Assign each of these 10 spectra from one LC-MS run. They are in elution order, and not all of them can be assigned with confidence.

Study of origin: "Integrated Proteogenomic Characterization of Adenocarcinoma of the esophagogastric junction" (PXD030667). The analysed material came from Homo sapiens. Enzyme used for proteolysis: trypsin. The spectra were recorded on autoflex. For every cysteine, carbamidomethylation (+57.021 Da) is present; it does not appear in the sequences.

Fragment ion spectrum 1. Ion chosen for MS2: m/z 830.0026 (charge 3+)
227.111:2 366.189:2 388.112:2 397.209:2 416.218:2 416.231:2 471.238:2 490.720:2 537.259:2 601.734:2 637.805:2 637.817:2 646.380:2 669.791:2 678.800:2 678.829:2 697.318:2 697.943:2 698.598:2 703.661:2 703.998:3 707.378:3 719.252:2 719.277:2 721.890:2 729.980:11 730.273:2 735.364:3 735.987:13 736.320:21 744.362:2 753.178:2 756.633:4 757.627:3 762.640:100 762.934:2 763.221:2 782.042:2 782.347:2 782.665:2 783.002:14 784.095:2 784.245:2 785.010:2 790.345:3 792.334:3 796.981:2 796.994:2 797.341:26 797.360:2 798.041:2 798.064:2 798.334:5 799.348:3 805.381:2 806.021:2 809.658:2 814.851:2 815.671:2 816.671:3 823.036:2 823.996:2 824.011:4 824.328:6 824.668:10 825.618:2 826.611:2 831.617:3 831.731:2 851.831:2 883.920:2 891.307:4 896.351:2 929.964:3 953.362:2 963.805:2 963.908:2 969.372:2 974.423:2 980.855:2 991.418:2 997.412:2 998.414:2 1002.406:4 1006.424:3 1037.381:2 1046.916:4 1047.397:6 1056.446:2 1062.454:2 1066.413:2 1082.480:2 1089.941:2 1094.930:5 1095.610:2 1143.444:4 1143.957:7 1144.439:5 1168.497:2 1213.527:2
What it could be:
1. TTPPPGRPPAPS(ph)S(ph)EEEDGEAVAH, 0.90
Peak annotations: {"227.11": "y2", "891.31": "y16++", "969.37": "y17++", "1094.93": "y20++", "1143.44": "y21++", "762.64": "y21+++", "397.21": "b4", "707.38": "b7", "953.36": "b17++", "782.35": "b15-H3PO4++", "997.41": "b19-H3PO4++", "1037.38": "b19-H2O++", "1082.48": "b21-H3PO4++", "797.34": "precursor-H3PO4+++", "824.00": "precursor-H2O+++", "824.33": "precursor-NH3+++", "824.67": "precursor-NH3+++ 13C"}

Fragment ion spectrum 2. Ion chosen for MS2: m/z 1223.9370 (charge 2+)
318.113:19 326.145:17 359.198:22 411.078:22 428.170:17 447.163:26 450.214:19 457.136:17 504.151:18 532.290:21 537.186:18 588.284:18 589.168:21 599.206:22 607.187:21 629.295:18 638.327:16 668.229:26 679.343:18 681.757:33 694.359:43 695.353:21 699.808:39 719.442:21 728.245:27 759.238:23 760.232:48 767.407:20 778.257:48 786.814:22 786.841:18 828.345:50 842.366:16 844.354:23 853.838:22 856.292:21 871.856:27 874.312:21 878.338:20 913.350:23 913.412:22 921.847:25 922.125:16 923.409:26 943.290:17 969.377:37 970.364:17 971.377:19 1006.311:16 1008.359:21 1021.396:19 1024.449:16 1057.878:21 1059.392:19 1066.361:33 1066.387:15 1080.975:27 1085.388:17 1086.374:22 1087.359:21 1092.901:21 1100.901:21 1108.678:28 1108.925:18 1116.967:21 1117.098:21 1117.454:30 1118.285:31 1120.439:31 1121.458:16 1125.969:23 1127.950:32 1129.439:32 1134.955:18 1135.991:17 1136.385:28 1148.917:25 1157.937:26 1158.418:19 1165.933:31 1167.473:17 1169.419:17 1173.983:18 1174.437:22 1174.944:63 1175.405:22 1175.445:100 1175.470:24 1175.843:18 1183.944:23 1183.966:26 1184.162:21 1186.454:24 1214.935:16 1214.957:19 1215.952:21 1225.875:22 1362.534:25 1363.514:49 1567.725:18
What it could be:
1. DMAECST(ph)PLPEDCS(ph)PTHSPR, 0.75
2. DMAECS(ph)TPLPEDCS(ph)PTHSPR, 0.20
The site of the modification is ambiguous.
Peak annotations for the first candidate: {"359.20": "y3", "694.36": "y6", "1021.40": "y8", "1362.53": "y11", "681.76": "y11++", "786.84": "y13++", "1100.90": "y18++", "318.11": "b3", "447.16": "b4", "607.19": "b5", "1085.39": "b9", "923.41": "y8-H3PO4", "1167.47": "y10-H3PO4", "828.35": "y14-H3PO4++", "871.86": "y15-H3PO4++", "1117.45": "y19-H3PO4++", "1157.94": "y19-NH3++", "589.17": "b5-H2O", "874.31": "b8-H3PO4", "1174.94": "precursor-H3PO4++", "1214.94": "precursor-H2O++", "326.15": "THS internal", "1175.45": "precursor-H3PO4++ 13C"}

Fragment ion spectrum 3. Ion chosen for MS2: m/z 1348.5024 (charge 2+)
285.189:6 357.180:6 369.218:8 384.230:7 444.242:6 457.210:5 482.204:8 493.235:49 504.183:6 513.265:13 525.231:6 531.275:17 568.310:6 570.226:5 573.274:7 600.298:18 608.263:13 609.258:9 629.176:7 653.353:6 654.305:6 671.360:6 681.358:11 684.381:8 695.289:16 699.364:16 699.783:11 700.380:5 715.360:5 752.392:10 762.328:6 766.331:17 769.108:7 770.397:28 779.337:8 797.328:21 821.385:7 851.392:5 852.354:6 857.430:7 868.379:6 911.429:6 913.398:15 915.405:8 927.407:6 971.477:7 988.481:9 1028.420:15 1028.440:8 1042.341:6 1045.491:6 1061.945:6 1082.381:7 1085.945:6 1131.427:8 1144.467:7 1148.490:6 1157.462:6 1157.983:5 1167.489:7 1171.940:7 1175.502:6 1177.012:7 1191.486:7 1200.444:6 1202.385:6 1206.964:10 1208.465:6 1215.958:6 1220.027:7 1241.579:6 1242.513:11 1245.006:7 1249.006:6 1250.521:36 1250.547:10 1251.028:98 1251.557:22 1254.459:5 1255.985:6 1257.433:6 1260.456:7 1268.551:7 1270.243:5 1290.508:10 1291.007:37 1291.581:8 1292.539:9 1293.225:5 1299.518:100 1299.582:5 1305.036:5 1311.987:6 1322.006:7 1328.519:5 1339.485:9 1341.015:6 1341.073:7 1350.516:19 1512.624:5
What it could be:
1. SVSKES(ph)VASMGADS(ph)GDDFASDGSSSR, 0.70
2. S(ph)VSKESVASMGADS(ph)GDDFASDGSSSR, 0.15
3. SVS(ph)KESVASMGADS(ph)GDDFASDGSSSR, 0.05
The site of the modification is ambiguous.
Peak annotations for the first candidate: {"493.24": "y5", "608.26": "y6", "695.29": "y7", "766.33": "y8", "913.40": "y9", "1028.42": "y10", "531.28": "b5", "868.38": "b8", "513.27": "b5-H2O", "600.30": "b6-H3PO4", "699.36": "b7-H3PO4", "779.34": "b7-H2O", "770.40": "b8-H3PO4", "857.43": "b9-H3PO4", "988.48": "b10-H3PO4", "1045.49": "b11-H3PO4", "699.78": "b14-H3PO4++", "1299.52": "precursor-H3PO4++", "1339.49": "precursor-H2O++", "444.24": "VSKE internal"}

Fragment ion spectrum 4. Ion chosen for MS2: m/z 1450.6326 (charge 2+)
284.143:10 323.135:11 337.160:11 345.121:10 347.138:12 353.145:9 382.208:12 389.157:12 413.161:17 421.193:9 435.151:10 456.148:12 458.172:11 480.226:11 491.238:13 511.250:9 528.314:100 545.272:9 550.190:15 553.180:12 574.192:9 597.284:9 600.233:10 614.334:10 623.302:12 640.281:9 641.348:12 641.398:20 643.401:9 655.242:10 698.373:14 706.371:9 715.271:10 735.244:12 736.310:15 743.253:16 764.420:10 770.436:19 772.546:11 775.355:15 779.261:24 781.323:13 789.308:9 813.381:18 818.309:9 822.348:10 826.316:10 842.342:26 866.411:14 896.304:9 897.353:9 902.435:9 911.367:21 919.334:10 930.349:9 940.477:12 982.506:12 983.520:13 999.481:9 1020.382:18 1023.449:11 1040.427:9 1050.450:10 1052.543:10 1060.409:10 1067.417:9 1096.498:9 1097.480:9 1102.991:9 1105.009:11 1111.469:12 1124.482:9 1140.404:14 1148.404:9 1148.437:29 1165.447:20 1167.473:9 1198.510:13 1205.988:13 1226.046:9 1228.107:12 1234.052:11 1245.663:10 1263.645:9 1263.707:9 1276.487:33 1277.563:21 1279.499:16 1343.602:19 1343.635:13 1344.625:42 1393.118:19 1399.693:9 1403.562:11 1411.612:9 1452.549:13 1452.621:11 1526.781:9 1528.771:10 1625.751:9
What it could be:
1. M(ox)AESPCSPSGQQPPSPPS(ph)PDELPANVK, 0.50
2. M(ox)AESPCSPSGQQPPS(ph)PPSPDELPANVK, 0.40
The site of the modification is ambiguous.
Peak annotations for the first candidate: {"528.31": "y5", "641.40": "y6", "770.44": "y7", "982.51": "y9", "1343.64": "y12", "1105.01": "y21++", "435.15": "b4", "779.26": "b7", "1020.38": "b10", "1148.44": "b11", "1276.49": "b12", "1245.66": "y12-H3PO4", "1526.78": "y15-H3PO4", "1096.50": "y21-NH3++", "715.27": "b7-CH4SO", "345.12": "SPC internal", "382.21": "PANV internal", "574.19": "PPS(ph)PD internal", "623.30": "PDELPA internal"}

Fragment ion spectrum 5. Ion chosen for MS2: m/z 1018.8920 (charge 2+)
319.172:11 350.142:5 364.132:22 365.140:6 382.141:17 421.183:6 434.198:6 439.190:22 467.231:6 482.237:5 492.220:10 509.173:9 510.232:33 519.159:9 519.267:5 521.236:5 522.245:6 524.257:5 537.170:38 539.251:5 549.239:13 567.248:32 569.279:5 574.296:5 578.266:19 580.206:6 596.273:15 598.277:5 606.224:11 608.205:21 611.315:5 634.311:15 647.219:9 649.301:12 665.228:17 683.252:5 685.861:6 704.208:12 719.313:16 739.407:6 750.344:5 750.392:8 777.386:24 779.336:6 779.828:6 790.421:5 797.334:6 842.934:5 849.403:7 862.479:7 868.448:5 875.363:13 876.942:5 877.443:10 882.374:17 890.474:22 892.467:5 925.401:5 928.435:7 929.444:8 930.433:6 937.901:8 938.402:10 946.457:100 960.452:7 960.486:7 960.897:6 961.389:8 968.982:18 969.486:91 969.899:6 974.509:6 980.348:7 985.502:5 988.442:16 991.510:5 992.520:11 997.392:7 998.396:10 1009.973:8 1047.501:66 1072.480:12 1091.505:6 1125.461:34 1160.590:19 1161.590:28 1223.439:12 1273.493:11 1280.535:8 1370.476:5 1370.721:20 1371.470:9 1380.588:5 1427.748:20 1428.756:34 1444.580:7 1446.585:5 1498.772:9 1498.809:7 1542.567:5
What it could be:
1. MSYLTAM(ox)GADYLSCDS(ph)R, 0.60
2. MSYLTAM(ox)GADYLS(ph)CDSR, 0.40
The site of the modification is ambiguous.
Peak annotations for the first candidate: {"704.21": "y5", "980.35": "y7", "1223.44": "y10", "1370.48": "y11", "1542.57": "y13", "382.14": "b3", "596.27": "b5", "606.22": "y5-H3PO4", "719.31": "y6-H3PO4", "882.37": "y7-H3PO4", "997.39": "y8-H3PO4", "1125.46": "y10-H3PO4", "1444.58": "y13-H3PO4", "779.34": "y14-H3PO4++", "364.13": "b3-H2O", "578.27": "b5-H2O", "649.30": "b6-H2O", "750.34": "b7-CH4SO", "969.90": "precursor-H3PO4++"}

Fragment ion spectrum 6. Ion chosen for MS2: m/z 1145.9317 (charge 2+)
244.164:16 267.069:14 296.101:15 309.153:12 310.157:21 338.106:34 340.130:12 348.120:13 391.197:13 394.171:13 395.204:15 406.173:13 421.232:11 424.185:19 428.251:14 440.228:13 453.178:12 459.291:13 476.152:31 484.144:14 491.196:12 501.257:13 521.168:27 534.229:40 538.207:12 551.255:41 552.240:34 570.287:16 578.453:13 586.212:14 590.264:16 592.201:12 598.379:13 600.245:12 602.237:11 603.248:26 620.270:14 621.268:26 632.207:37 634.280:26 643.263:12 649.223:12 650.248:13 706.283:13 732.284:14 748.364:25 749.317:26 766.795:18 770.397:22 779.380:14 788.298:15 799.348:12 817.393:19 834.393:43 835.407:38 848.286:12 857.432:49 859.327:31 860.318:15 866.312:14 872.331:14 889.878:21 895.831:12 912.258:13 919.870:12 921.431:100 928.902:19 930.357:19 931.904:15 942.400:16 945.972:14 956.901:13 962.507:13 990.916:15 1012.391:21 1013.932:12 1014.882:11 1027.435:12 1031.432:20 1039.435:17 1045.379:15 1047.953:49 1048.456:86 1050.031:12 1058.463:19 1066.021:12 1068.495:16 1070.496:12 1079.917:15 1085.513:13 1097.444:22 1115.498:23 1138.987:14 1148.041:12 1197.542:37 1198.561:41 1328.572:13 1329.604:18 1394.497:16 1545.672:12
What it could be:
1. S(ph)VAS(ph)NQSEMEFSSLQDM(ox)PK, 0.70
2. S(ph)VASNQS(ph)EMEFSSLQDM(ox)PK, 0.25
The site of the modification is ambiguous.
Peak annotations for the first candidate: {"244.16": "y2", "391.20": "y3", "634.28": "y5", "834.39": "y7", "921.43": "y8", "1068.50": "y9", "1197.54": "y10", "1328.57": "y11", "267.07": "b2", "338.11": "b3", "770.40": "y7-CH4SO", "857.43": "y8-CH4SO", "590.26": "y10-H2O++", "521.17": "b5-H3PO4", "649.22": "b6-H3PO4"}

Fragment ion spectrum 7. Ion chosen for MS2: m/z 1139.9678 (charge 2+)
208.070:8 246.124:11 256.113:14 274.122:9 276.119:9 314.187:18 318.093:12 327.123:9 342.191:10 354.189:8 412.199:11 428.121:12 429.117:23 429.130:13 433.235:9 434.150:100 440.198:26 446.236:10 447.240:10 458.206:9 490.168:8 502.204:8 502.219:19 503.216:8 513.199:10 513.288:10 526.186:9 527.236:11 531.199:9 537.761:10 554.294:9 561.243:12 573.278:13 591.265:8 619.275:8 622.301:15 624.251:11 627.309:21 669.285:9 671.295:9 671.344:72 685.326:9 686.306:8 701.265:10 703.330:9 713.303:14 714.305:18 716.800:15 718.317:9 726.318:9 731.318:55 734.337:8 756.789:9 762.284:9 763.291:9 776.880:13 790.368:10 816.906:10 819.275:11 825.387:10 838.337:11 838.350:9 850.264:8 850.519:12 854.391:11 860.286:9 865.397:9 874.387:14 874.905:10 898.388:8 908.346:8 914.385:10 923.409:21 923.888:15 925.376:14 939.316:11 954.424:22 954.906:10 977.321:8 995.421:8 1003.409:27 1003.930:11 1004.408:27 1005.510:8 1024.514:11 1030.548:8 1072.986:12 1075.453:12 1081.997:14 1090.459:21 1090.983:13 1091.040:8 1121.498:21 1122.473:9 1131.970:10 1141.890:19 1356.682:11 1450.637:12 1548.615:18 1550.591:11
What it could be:
1. CICPSLPYS(ph)PVSS(ph)PQSSPR, 0.95
Peak annotations: {"446.24": "y4", "671.34": "y6", "838.35": "y7", "925.38": "y8", "1121.50": "y10", "561.24": "y10++", "1548.62": "y13", "923.41": "y16++", "1003.41": "y17++", "274.12": "b2", "434.15": "b3", "531.20": "b4", "731.32": "b6", "908.35": "y8-NH3", "1450.64": "y13-H3PO4", "914.39": "y16-H2O++", "954.42": "y17-H3PO4++", "256.11": "b2-H2O", "513.20": "b4-H2O", "713.30": "b6-H2O", "246.12": "a2", "703.33": "a6", "1090.98": "precursor-H3PO4++", "428.12": "PYS(ph) internal", "458.21": "ICPS internal"}

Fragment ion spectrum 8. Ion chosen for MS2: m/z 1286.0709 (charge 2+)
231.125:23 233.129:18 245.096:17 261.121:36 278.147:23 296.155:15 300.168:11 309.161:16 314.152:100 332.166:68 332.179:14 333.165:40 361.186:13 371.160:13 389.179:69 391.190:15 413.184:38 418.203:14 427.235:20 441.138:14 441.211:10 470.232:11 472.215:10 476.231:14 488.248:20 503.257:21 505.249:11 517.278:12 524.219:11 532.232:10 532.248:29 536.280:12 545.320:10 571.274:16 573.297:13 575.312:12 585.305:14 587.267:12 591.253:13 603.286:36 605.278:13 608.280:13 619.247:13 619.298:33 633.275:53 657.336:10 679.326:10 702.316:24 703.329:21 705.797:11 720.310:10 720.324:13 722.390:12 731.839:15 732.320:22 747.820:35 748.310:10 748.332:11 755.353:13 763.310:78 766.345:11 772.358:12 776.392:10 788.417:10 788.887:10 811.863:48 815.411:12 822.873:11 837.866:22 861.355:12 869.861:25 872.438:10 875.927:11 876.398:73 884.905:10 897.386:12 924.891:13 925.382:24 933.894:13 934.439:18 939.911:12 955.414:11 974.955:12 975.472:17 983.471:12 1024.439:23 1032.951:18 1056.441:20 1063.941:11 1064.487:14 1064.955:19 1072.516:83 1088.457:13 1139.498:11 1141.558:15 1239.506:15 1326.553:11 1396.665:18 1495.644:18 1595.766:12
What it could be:
1. VMTIPYQPM(ox)PASS(ph)PVICAGGQDR, 0.95
Peak annotations: {"418.20": "y3", "532.25": "y5", "603.29": "y6", "763.31": "y7", "876.40": "y8", "975.47": "y9", "1072.52": "y10", "1239.51": "y11", "1326.55": "y12", "747.82": "y14++", "869.86": "y16++", "933.89": "y17++", "1063.94": "y19++", "332.17": "b3", "1141.56": "y11-H3PO4", "571.27": "y11-H3PO4++", "1396.67": "y14-H3PO4", "772.36": "y15-H3PO4++", "837.87": "y16-CH4SO++", "861.36": "y16-NH3++", "884.91": "y17-H3PO4++", "924.89": "y17-H2O++", "925.38": "y17-NH3++", "314.15": "b3-H2O", "427.24": "b4-H2O", "815.41": "b7-H2O", "389.18": "PYQ internal", "413.18": "PM(ox)PA internal", "619.25": "PASS(ph)PV internal"}

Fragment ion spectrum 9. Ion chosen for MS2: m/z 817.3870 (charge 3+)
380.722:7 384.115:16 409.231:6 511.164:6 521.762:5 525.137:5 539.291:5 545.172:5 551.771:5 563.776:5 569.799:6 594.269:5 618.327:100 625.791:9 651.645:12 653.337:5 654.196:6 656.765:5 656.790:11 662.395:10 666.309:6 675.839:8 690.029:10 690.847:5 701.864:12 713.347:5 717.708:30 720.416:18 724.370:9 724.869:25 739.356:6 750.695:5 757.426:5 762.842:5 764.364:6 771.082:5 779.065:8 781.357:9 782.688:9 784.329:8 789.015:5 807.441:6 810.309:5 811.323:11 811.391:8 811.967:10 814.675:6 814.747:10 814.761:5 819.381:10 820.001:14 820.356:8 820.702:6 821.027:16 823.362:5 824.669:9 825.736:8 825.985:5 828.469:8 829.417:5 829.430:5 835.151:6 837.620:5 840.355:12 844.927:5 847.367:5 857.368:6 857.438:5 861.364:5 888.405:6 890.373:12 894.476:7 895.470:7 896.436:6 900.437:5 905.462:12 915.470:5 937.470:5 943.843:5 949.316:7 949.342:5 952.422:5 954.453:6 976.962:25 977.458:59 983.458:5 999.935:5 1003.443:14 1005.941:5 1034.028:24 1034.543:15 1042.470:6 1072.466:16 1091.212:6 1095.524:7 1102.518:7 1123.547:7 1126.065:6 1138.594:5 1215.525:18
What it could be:
1. TTT(ph)PPPSQIPDPPFSSPITPHR, 0.40
2. T(ph)TTPPPSQIPDPPFSSPITPHR, 0.35
3. TT(ph)TPPPSQIPDPPFSSPITPHR, 0.15
4. TTTPPPS(ph)QIPDPPFSSPITPHR, 0.10
The site of the modification is ambiguous.
Peak annotations for the first candidate: {"409.23": "y3", "720.42": "y6", "807.44": "y7", "894.48": "y8", "1138.59": "y10", "569.80": "y10++", "618.33": "y11++", "675.84": "y12++", "724.37": "y13++", "844.93": "y15++", "1034.03": "y19++", "384.12": "b3", "890.37": "b8", "1003.44": "b9", "1215.53": "b11", "1126.07": "y21-H3PO4++", "905.46": "b9-H3PO4", "811.39": "precursor-H2O+++"}

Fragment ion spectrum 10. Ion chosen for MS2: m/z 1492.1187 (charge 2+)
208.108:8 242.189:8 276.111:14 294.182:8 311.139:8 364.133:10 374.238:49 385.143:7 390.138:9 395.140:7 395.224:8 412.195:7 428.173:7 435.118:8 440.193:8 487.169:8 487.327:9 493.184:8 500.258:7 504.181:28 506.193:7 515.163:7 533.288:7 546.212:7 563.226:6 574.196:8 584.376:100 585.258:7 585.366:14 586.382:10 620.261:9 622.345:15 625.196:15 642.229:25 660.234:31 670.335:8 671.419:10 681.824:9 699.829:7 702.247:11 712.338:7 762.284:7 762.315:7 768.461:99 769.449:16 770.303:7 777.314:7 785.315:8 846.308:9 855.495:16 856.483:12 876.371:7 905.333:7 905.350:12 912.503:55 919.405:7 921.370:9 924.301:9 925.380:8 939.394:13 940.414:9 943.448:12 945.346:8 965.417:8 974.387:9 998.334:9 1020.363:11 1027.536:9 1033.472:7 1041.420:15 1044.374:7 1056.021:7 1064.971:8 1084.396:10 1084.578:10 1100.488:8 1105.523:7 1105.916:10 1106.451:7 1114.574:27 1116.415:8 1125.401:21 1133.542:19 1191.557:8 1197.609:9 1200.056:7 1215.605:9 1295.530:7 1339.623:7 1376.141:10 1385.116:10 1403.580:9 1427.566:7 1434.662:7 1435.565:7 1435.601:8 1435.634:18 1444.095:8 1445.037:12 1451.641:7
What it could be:
1. M(ox)QNNSS(ph)PSIS(ph)PNTSFTSDGSPSPLGGIK, 0.20
2. M(ox)QNNSS(ph)PSISPNTS(ph)FTSDGSPSPLGGIK, 0.15
3. M(ox)QNNSSPSIS(ph)PNTS(ph)FTSDGSPSPLGGIK, 0.15
4. M(ox)QNNSS(ph)PSISPNT(ph)SFTSDGSPSPLGGIK, 0.05
5. something unlisted, 0.45
The site of the modification is ambiguous.
Peak annotations for the first candidate: {"374.24": "y4", "487.33": "y5", "584.38": "y6", "671.42": "y7", "768.46": "y8", "855.50": "y9", "912.50": "y10", "1027.54": "y11", "1114.57": "y12", "1215.61": "y13", "390.14": "b3", "504.18": "b4", "1197.61": "y13-H2O", "1191.56": "y24-H3PO4++", "487.17": "b4-NH3", "574.20": "b5-NH3", "660.23": "b6-H3PO4", "924.30": "b8-H2O"}